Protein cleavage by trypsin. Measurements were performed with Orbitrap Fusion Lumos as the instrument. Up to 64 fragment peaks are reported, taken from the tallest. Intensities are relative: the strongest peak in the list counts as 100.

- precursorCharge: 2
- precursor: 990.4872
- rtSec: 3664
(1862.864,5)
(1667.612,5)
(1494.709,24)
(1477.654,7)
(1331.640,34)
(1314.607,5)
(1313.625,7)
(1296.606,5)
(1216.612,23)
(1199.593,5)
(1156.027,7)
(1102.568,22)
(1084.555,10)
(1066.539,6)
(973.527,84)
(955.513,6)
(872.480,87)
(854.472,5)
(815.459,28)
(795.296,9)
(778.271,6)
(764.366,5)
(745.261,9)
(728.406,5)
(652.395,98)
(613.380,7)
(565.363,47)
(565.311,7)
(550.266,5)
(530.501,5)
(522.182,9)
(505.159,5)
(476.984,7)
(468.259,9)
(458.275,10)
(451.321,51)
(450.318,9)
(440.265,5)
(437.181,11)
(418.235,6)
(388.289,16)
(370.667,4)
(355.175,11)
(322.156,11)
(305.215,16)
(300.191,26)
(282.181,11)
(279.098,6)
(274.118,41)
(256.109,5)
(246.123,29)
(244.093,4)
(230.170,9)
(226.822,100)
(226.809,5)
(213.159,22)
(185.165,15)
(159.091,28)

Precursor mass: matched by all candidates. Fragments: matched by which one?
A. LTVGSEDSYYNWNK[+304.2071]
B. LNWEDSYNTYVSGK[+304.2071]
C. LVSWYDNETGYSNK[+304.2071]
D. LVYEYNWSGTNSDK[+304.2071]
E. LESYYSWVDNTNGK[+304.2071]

Choose C, LVSWYDNETGYSNK[+304.2071].

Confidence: very high
Matched peaks:
ion	m/z
Imm-W	159.091
a2+	185.165
b2+	213.159
int. NE	244.093
int. SW-CO	246.123
int. SW-H2O	256.109
int. SW	274.118
int. YD	279.098
b3-H2O+	282.181
b3+	300.191
intact tag	305.215
int. SWY	437.181
y1+	451.321
b4-H2O+	468.259
int. YDNE	522.182
y2+	565.363
y3+	652.395
b6+	764.366
y4+	815.459
y5-H2O+	854.472
y5+	872.480
y6-H2O+	955.513
y6+	973.527
y7-H2O+	1084.555
y7+	1102.568
y8-NH3+	1199.593
y8+	1216.612
y9-H2O+	1313.625
y9-NH3+	1314.607
y9+	1331.640
y10+	1494.709